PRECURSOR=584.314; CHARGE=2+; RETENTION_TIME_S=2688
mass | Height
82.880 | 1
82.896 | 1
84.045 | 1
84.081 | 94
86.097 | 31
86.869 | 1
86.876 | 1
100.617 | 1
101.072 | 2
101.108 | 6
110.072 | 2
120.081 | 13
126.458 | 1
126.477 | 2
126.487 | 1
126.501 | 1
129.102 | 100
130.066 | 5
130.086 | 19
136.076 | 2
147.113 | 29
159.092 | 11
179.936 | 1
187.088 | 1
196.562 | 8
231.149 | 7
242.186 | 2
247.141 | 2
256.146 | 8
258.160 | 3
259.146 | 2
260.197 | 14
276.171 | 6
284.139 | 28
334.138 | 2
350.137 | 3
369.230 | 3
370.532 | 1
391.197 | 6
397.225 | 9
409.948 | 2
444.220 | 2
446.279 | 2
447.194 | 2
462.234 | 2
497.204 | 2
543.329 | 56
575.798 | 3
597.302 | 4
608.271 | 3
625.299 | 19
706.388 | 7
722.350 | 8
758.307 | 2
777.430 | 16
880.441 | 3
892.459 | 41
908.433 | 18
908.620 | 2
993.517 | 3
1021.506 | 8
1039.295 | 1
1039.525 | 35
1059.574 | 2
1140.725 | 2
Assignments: 147.113 is y1 +K; 260.197 is y2 +I; 446.279 is y3 +W; 543.329 is y4 +P; 706.388 is y5 +Y; 777.430 is y6 +A; 892.459 is y7 +D; 1039.525 is y8 +F; 276.171 is b2 +KF; 391.197 is b3 +D; 462.234 is b4 +A; 625.299 is b5 +Y; 722.350 is b6 +P; 908.433 is b7 +W; 1021.506 is b8 +I; 129.102 is y1-H2O; 130.086 is y1-NH3; 242.186 is y2-H2O; 258.160 is b2-H2O; 259.146 is b2-NH3; 444.220 is b4-H2O; 608.271 is b5-NH3; 101.108 is a1; 597.302 is a5; 880.441 is a7; 993.517 is a8; 575.798 is precursor-NH3²⁺; 256.146 is int PW-CO; 284.139 is int PW; 334.138 is int FDA; 350.137 is int DAY; 397.225 is int PWI; 497.204 is int FDAY; 84.081 is immonium K-NH3; 86.097 is immonium L/I; 120.081 is immonium F; 136.076 is immonium Y; 159.092 is immonium W
Proposed sequence: KFDAYPWIK [0.99]
Modified residues: none | Elemental formula: C59H82N12O13 | Theoretical neutral mass: 1166.6124 Da | Source protein: Uncharacterized protein (SMACR_02451, A0A8S8ZND1) | Position in protein: 20-28 | Residues whose order the peaks leave open: none

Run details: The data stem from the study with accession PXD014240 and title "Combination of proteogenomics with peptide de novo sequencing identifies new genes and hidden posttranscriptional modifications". Derived from Sordaria macrospora. Recorded for this sample: strain: R19027 (wild type); genotype: wild type; genome: PRJNA391581; material: mycelium; time: 7 days; medium: BMM liquid medium; method: trypsin digestion, pH 8. Proteins were digested with trypsin.